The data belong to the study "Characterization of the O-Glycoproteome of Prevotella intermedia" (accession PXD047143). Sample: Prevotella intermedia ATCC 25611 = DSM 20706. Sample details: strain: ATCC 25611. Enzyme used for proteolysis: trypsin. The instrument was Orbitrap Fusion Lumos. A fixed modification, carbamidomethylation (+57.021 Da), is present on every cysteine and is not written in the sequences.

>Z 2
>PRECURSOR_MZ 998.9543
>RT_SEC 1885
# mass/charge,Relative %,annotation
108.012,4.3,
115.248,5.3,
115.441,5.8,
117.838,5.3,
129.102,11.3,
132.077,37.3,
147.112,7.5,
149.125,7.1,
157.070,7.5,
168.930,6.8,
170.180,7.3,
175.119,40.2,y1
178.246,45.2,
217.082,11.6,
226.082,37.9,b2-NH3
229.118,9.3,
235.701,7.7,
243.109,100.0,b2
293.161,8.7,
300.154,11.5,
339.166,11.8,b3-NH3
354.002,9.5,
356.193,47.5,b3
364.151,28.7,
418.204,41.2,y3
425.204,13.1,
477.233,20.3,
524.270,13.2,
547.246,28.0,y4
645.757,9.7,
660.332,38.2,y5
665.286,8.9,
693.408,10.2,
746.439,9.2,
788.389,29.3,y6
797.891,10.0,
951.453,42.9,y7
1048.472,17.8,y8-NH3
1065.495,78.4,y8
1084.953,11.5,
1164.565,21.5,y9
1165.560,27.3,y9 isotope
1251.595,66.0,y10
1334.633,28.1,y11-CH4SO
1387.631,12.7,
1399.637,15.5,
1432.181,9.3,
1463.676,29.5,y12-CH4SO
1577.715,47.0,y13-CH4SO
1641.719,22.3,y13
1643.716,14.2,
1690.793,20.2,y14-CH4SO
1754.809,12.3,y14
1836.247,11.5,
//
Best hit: NQLNEM[Oxidation]SVNYQLENER
How sure: firm
Precursor mass error: -0.8 ppm
Matched intensity: 66%
Backbone bonds with an ion: 11 of 15
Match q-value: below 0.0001
Measured neutral mass: 1995.894 Da
Residues whose order the peaks leave open: N1-Q2, N4-M6, N14-E15